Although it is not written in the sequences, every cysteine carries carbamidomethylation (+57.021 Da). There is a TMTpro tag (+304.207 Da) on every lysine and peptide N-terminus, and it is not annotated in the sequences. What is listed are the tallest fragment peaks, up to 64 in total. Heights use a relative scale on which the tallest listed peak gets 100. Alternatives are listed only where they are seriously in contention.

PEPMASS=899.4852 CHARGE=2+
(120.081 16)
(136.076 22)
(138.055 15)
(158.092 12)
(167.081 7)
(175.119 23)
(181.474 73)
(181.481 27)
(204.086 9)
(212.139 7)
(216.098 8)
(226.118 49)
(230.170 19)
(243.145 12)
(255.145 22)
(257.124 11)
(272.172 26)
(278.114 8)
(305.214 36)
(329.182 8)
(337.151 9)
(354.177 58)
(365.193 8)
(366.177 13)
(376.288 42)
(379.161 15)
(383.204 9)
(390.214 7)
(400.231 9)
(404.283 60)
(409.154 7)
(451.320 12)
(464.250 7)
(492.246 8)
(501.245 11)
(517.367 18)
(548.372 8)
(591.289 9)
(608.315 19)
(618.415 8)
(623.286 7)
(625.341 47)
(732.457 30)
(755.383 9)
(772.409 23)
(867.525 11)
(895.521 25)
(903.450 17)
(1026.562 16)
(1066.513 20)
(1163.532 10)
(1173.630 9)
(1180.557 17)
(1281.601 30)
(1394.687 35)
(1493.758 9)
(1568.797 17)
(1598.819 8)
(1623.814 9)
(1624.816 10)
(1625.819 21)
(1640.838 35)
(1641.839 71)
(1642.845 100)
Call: VLTNYMFPQQPR
Estimated confidence: 99%
Also possible: none
Modified residues: only the fixed ones
Intensity explained: 60%
Fragment assignments: 120.081 is imm(F), 136.076 is imm(Y), 158.092 is y(1)-NH3, 175.119 is y(1), 216.098 is internal-TN, 226.118 is internal-PQ, 255.145 is y(2)-NH3, 257.124 is internal-QQ, 272.172 is y(2), 278.114 is internal-NY, 305.214 is tag ion, 329.182 is internal-LTN, 354.177 is internal-PQQ, 376.288 is a(1), 379.161 is internal-TNY, 383.204 is y(3)-NH3, 400.231 is y(3), 404.283 is b(1), 409.154 is internal-NYM, 492.246 is internal-LTNY, 501.245 is internal-FPQQ, 517.367 is b(2), 608.315 is y(5)-NH3, 618.415 is b(3), 625.341 is y(5), 732.457 is b(4), 755.383 is y(6)-NH3, 772.409 is y(6), 867.525 is a(5), 895.521 is b(5), 903.450 is y(7), 1026.562 is b(6), 1066.513 is y(8), 1163.532 is y(9)-NH3, 1173.630 is b(7), 1180.557 is y(9), 1281.601 is y(10), 1394.687 is y(11)

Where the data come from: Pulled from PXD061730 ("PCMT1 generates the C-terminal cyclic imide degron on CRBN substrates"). Species in the dataset: Homo sapiens and Mus musculus. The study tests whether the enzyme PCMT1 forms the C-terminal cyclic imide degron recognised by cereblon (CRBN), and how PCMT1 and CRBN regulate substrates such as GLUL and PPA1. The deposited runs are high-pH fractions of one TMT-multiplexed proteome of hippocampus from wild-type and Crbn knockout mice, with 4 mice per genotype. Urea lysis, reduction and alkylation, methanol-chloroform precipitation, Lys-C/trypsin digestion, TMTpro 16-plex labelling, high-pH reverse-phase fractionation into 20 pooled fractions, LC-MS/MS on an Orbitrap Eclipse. Sample details: run type: fraction series; material: hippocampus; tmt channels: wild type and Crbn knockout mice (4 each); fraction: 14. Digest: trypsin. How were the spectra acquired? On Orbitrap Eclipse, using HCD.